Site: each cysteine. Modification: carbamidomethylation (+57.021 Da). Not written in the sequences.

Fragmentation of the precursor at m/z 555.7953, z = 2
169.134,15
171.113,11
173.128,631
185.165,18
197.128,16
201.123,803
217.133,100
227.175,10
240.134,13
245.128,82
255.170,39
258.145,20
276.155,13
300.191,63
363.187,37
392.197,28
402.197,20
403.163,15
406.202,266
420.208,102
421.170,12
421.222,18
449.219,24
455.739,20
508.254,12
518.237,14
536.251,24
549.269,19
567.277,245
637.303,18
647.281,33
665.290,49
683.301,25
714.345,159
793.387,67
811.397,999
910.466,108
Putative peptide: SLVPFFGSEK [0.99]
Modifications: none | Elemental formula: C53H79N11O15 | Monoisotopic mass: 1109.5757 Da | Precursor mass error: +0.3 ppm | Cleavages seen: 7 of 9 | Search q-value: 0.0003 | Protein: Ferredoxin oxidoreductase gamma subunit (forG2, O67231) | Cleavage: one end was not made by the enzyme | Order not fixed by the main ion series: S1-L2, E9-K10
Fragment ions:
169.134,15 "internal VP-CO"
171.113,11 "unknown"
173.128,631 "a(2)"
185.165,18 "unknown"
197.128,16 "internal VP"
201.123,803 "b(2)"
217.133,100 "internal PF-CO"
227.175,10 "unknown"
240.134,13 "unknown"
245.128,82 "internal PF"
255.170,39 "unknown"
258.145,20 "y(2)-H2O"
276.155,13 "y(2)"
300.191,63 "b(3)"
363.187,37 "y(3)"
392.197,28 "internal PFF"
402.197,20 "y(4)-H2O"
403.163,15 "unknown"
406.202,266 "y(7)²⁺"
420.208,102 "y(4)"
421.170,12 "internal FGSE"
421.222,18 "unknown"
449.219,24 "internal PFFG"
455.739,20 "y(8)²⁺"
508.254,12 "unknown"
518.237,14 "unknown"
536.251,24 "internal PFFGS"
549.269,19 "y(5)-H2O"
567.277,245 "y(5)"
637.303,18 "unknown"
647.281,33 "unknown"
665.290,49 "internal PFFGSE"
683.301,25 "unknown"
714.345,159 "y(6)"
793.387,67 "y(7)-H2O"
811.397,999 "y(7)"
910.466,108 "y(8)"

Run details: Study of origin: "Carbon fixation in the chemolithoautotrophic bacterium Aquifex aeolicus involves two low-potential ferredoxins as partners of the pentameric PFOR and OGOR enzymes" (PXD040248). Taxon: Aquifex aeolicus. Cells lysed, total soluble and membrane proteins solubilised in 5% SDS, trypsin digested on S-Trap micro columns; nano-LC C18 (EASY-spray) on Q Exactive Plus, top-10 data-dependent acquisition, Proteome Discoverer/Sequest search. Conditions of this sample: strain: VF5; material: cells; medium: SME mineral medium with thiosulfate under H2/CO2; time: late exponential phase; extract: total protein extract (5% SDS), S-Trap digestion. The peptides result from digestion with trypsin. The peptide ions were fragmented by HCD.